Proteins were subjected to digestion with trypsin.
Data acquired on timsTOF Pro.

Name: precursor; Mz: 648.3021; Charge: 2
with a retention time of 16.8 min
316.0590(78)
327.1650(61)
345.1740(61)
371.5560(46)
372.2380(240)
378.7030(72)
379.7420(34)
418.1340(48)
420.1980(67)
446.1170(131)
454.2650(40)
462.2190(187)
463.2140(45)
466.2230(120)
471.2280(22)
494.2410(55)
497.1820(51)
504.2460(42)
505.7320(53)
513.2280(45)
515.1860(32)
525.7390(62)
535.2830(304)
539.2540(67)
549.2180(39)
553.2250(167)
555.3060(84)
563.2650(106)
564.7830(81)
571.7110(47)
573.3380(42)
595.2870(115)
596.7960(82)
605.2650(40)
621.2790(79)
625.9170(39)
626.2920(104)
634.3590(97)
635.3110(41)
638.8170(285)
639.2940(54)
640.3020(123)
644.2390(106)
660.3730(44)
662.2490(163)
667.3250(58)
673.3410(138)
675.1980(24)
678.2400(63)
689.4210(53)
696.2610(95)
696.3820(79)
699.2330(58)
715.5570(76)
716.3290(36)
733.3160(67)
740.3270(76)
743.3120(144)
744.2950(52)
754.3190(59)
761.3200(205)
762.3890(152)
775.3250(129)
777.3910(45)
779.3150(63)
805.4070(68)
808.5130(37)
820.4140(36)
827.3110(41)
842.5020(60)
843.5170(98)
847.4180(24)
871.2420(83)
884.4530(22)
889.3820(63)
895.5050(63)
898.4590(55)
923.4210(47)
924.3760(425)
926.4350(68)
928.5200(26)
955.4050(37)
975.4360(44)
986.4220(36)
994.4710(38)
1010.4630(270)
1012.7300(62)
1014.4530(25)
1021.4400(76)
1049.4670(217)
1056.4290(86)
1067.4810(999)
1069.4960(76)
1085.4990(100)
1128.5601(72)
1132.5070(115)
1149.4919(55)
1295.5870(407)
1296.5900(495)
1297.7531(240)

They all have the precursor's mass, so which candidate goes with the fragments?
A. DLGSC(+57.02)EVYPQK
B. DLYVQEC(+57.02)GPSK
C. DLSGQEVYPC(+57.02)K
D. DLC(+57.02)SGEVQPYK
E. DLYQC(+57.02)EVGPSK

Pick A, DLGSC(+57.02)EVYPQK. The counts of b and y ions that match are 12 for A, 2 for B, 4 for C, 9 for D and 2 for E.

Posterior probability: 99%
Explained peaks: y4 = 535.2830, y5 = 634.3590, y7 = 923.4210, y7^2+ = 462.2190, y8 = 1010.4630, y8^2+ = 505.7320, y9 = 1067.4810, b6 = 662.2490, b7 = 761.3200, b8 = 924.3760, b9 = 1021.4400, b10 = 1149.4919, y9-18 = 1049.4670, y9-17^2+ = 525.7390, b5-18 = 515.1860, b6-18 = 644.2390, b7-18 = 743.3120, a7 = 733.3160, precursor-18^2+ = 639.2940